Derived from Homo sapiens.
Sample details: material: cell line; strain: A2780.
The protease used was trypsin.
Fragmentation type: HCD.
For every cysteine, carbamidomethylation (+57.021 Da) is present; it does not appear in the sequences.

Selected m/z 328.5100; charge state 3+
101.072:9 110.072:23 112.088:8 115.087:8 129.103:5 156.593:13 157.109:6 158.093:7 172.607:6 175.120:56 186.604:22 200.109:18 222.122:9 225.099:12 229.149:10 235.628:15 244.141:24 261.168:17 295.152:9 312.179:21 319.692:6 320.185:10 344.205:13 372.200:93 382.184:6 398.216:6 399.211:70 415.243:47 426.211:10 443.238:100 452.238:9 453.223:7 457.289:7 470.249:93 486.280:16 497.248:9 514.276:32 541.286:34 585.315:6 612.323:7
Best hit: RSQAAASHR, near certain
PTMs: none; Precursor error: +2.5 ppm; Share of listed intensity explained: 91%; Protein's organism: Homo sapiens
Assignments:
m/z 101.072: immonium Q
m/z 110.072: immonium H
m/z 112.088: immonium R-NH3
m/z 156.593: y2++
m/z 157.109: y1-H2O
m/z 158.093: y1-NH3
m/z 175.120: y1
m/z 186.604: b3++
m/z 200.109: y3++
m/z 222.122: b4++
m/z 225.099: int(SH)
m/z 235.628: y4++
m/z 244.141: b2
m/z 295.152: y2-NH3
m/z 312.179: y2
m/z 344.205: a3
m/z 372.200: b3
m/z 382.184: y3-NH3
m/z 399.211: y3
m/z 415.243: a4
m/z 426.211: b4-NH3
m/z 443.238: b4
m/z 452.238: y4-H2O
m/z 453.223: y4-NH3
m/z 470.249: y4
m/z 486.280: a5
m/z 497.248: b5-NH3
m/z 514.276: b5
m/z 541.286: y5
m/z 585.315: b6
m/z 612.323: y6